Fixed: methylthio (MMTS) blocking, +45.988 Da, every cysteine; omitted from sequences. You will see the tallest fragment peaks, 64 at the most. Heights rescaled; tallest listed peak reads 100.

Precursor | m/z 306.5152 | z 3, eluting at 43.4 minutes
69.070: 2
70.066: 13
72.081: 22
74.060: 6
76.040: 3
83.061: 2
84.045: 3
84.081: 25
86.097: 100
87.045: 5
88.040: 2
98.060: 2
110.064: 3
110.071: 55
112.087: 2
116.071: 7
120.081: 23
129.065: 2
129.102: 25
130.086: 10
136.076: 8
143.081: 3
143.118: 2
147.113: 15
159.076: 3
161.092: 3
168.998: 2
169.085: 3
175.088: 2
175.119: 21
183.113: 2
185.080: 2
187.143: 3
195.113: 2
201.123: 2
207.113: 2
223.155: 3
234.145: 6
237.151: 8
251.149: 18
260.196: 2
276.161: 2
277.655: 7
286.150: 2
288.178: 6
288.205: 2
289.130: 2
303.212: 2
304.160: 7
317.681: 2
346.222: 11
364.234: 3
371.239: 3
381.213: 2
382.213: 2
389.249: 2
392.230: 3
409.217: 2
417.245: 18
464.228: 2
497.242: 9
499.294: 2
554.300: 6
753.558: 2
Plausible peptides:
* HLLHLER (confidence 0.99)
PTMs: none
Elemental formula: C41H68N14O10
Theoretical neutral mass: 916.5243 Da
Mass error: -0.6 ppm
Share of listed intensity explained: 49%
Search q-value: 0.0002
Protein match: Uncharacterized protein SLP1 (SLP1, Q12232)
Position in protein: 525-531
Taxon: Saccharomyces cerevisiae
Order taken from the database: H1-L2
Peak assignments: y1 +R = 175.12 | y2 +E = 304.16 | y3 +L = 417.25 | y4 +H = 554.30 | y4^2 = 277.66 | b2 +HL = 251.15 | b3 +L = 364.23 | y2-H2O = 286.15 | b3-H2O = 346.22 | a2 = 223.16 | imm. E-H2O = 84.05 | imm. L/I = 86.10 | imm. H = 110.07 | imm. R-NH3 = 112.09

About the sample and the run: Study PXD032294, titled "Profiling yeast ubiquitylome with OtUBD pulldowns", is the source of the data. Sampled organism(s): Saccharomyces cerevisiae. Sample details: material: whole cell lysate, affinity pulldown eluate; medium: YPD; time: mid-exponential phase. The proteins underwent trypsin digestion. Data acquired on Q Exactive.